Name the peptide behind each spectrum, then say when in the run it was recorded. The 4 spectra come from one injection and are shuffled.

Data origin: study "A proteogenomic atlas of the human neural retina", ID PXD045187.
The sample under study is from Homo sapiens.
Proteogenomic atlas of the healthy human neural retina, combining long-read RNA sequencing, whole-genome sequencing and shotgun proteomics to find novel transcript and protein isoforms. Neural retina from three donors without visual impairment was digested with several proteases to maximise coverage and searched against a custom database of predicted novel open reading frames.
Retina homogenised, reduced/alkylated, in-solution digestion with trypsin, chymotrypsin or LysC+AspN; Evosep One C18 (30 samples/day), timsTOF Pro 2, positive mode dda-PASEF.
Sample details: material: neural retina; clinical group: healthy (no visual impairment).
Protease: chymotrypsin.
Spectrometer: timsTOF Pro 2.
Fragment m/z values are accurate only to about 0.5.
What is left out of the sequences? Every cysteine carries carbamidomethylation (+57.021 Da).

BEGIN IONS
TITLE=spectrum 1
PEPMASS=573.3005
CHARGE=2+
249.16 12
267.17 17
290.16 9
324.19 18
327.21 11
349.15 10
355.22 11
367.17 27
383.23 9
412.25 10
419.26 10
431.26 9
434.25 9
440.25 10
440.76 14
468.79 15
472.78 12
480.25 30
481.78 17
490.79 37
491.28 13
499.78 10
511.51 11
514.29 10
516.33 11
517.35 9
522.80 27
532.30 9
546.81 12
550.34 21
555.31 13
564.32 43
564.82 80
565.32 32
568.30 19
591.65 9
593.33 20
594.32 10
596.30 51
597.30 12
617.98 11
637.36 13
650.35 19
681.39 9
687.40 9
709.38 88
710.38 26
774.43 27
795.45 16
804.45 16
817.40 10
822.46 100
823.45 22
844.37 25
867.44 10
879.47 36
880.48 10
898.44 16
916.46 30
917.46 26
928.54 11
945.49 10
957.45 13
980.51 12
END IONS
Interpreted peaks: y2-18 (249.16) | y2 (267.17) | y3 (324.19) | b3-18 (327.21) | y4-18 (419.26) | a4 (431.26) | b9(2+) (490.79) | y9(2+) (522.80) | y5-18 (532.30) | y5 (550.34) | precursor-18(2+) (564.32) | b5 (596.30) | b5 isotope (597.30) | y6 (687.40) | b6 (709.38) | b6 isotope (710.38) | b7-18 (804.45) | b7 (822.46) | b7 isotope (823.45) | b8 (879.47) | b8 isotope (880.48) | y8-18 (898.44) | y8 (916.46) | b9 (980.51)
Matches:
1) TKDNHLLGTF | almost certain
RT: 22.3 min

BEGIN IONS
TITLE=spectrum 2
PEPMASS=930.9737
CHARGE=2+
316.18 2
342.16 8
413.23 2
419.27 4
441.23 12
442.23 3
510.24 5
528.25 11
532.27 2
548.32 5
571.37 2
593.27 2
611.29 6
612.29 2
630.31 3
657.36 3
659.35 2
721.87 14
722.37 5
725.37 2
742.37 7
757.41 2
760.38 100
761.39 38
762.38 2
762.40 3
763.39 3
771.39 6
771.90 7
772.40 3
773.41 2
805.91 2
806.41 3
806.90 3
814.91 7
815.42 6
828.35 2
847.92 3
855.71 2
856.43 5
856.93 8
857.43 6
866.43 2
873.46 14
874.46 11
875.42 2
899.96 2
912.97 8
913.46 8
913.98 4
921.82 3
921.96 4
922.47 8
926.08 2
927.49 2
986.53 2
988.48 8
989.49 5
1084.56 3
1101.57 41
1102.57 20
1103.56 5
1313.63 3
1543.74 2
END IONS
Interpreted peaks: b3 (316.18) | b4-17 (413.23) | y4 (419.27) | y5 (548.32) | b6 (659.35) | b13(2+) (721.87) | y7-18 (742.37) | b7-17 (757.41) | y7 (760.38) | y7 isotope (761.39) | b8-18 (857.43) | y8 (873.46) | b8 (875.42) | precursor-18(2+) (921.96) | y9 (986.53) | b9 (988.48) | b9 isotope (989.49) | b10-17 (1084.56) | b10 (1101.57) | b10 isotope (1102.57) | b12 (1313.63)
Matches:
1) SLDNTKDTLLPDEVSTL | almost certain
RT: 33.5 min

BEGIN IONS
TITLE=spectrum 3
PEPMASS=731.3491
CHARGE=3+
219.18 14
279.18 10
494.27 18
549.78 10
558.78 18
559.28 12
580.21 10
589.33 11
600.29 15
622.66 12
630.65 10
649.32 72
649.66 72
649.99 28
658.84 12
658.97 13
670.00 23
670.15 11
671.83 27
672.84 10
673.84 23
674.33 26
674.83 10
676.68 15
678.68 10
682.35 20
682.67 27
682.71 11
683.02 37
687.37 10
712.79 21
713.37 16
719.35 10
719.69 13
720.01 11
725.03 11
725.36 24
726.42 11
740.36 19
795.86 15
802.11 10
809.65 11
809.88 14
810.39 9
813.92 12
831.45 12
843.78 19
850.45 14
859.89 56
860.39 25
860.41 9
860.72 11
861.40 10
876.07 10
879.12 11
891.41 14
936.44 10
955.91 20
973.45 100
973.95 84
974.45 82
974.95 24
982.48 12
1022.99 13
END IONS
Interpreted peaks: a2 (219.18) | y4 (600.29) | y16(3+) (649.66) | b12(2+) (671.83) | y10(2+) (673.84) | y5 (713.37) | b13(2+) (740.36) | y12(2+) (795.86) | y6 (850.45) | y13(2+) (859.89) | y16(2+) (973.45) | y17(2+) (1022.99)
Matches:
1) FVGGIKEDTEEHHLRDYF | almost certain
RT: 23.5 min

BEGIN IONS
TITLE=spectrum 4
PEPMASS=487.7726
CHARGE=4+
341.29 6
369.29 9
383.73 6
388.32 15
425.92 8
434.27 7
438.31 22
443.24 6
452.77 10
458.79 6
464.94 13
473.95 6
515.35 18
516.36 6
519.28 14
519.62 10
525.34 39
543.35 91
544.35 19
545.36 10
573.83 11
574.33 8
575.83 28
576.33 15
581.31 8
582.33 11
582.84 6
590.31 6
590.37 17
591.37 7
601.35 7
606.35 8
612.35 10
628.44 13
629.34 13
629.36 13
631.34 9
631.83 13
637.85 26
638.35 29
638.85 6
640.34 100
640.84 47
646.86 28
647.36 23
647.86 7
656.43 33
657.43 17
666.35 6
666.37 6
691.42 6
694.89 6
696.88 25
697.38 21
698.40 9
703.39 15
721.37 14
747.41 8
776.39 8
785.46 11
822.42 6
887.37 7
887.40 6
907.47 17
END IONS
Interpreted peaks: a3 (341.29) | b3 (369.29) | y3 (388.32) | b4-18 (438.31) | b5-18 (525.34) | b5 (543.35) | b5 isotope (544.35) | y10(2+) (582.33) | y5 (590.37) | y5 isotope (591.37) | a6 (628.44) | b11(2+) (629.36) | y11(2+) (646.86) | b6 (656.43) | b6 isotope (657.43) | y6 (691.42) | y12(2+) (703.39) | b7 (785.46) | y8 (907.47)
Matches:
1) RVISSIEQKTDTSDKKL | almost certain
RT: 12.7 min